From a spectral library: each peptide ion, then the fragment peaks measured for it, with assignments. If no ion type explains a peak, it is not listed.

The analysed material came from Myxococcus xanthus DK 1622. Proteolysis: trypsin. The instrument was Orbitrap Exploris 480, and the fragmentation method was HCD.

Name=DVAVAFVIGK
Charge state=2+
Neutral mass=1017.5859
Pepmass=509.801
 mass/charge   height [%]        label
--------------------------------------
     804.498          100           y8
     634.393           66           y6
     286.140           50           b3
     733.461           38           y7
     317.219           29           y3
     318.182           21 internal VAF
     563.356           18           y5
     416.286           11           y4
     417.247            7 internal VAFV
     385.209            7           b4
     431.268            5 internal AFVI
     456.247            3           b5
     357.216            2           a4
     341.220            2 internal VAVA
     360.228            2 internal FVI
     501.291            1 parent-NH3++
     268.131            1       b3-H2O
     367.234            1         y7++
Probability: 0.99

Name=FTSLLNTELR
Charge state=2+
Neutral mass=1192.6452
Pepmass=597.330
 mass/charge   height [%]        label
--------------------------------------
     945.537          100           y8
     745.421           72           y6
     632.336           57           y5
     318.145           30       b3-H2O
     858.505           24           y7
    1046.584           19           y9
     288.203           13           y2
     518.293           12           y4
     431.229            8       b4-H2O
     615.309            6       y5-NH3
     336.155            6           b3
     284.160            5 internal TSL-H2O
     464.268            5     y8-H2O++
     421.244            5     y7-NH3++
     728.399            5       y6-NH3
     417.246            5           y3
     449.244            3           b4
     927.521            3       y8-H2O
     614.325            3       y5-H2O
     302.172            3 internal TSL
     296.196            3 internal SLL-H2O
     588.818            2 parent-NH3++
     373.215            2         y6++
     534.328            2           a5
     415.256            2 internal TSLL
    1028.571            2       y9-H2O
     314.207            2 internal SLL
     727.406            1       y6-H2O
     364.705            1     y6-NH3++
     562.325            1           b5
     544.311            1       b5-H2O
Probability: 0.99

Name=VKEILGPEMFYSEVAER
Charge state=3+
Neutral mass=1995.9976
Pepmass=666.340
 mass/charge   height [%]        label
--------------------------------------
     690.342          100           y6
     853.405           65           y7
     474.267           38           y4
     375.199           32           y3
     603.309           31           y5
    1000.482           24           y8
     866.501           16           b8
     997.539           11           b9
     583.381           10           b5
     470.296           10           b4
     304.160            8           y2
    1144.601            8          b10
     585.305            7       y5-H2O
     640.404            7           b6
     357.211            7           b3
     484.315            6 internal KEIL
     433.752            5         b8++
Probability: 0.99

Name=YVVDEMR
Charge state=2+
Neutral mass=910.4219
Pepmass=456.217
 mass/charge   height [%]        label
--------------------------------------
     649.298          100           y5
     550.229           22           y4
     263.139           19           b2
     435.202           17           y3
     748.366           17           y6
     306.160           14           y2
     344.145            3 internal VDE
     289.133            2       y2-NH3
     632.274            2       y5-NH3
     417.192            1       y3-H2O
     533.200            1       y4-NH3
Probability: 0.99

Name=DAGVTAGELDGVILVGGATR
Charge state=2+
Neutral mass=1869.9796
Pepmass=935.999
 mass/charge   height [%]        label
--------------------------------------
    1356.750          100          y14
     461.247           81           y5
    1057.599           67          y11
    1528.833           65          y16
     942.575           52          y10
     786.490           49           y8
    1170.683           49          y12
    1427.792           49          y15
     673.403           38           y7
     560.316           37           y6
     315.167           31           a4
     444.209           24           b5
     343.161           23           b4
    1299.733           21          y13
     497.239           20       b6-H2O
     515.246           17           b6
     701.312           16           b8
     426.204           13       b5-H2O
     683.298           10       b8-H2O
     404.224            8           y4
     572.269            8           b7
     814.393            8           b9
     487.250            7           a6
     329.182            7 internal AGVT
     927.482            7 parent-NH3++
     258.145            7 internal GVT
     359.157            7 internal TAGE
     885.556            6           y9
     796.391            6       b9-H2O
Probability: 0.99